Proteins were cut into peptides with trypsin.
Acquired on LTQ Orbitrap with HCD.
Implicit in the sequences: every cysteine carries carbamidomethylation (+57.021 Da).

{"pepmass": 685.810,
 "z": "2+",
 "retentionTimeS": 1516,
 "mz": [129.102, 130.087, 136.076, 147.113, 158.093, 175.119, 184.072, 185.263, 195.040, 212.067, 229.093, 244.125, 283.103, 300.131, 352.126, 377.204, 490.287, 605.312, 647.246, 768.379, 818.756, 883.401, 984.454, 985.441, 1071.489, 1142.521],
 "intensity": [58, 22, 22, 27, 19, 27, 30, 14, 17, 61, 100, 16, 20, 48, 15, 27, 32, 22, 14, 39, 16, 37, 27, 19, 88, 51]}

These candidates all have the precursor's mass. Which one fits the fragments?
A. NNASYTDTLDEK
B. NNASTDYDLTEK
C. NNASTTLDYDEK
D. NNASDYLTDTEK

Choice B (NNASTDYDLTEK). Matches (b and y ions) = 7 for A, 11 for B, 7 for C and 7 for D.

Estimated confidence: firm
Annotated peaks:
129.102,y1-H2O
130.087,y1-NH3
136.076,Y immonium
147.113,y1
212.067,b2-NH3
229.093,b2
283.103,b3-NH3
300.131,b3
377.204,y3
490.287,y4
605.312,y5
768.379,y6
883.401,y7
984.454,y8
1071.489,y9
1142.521,y10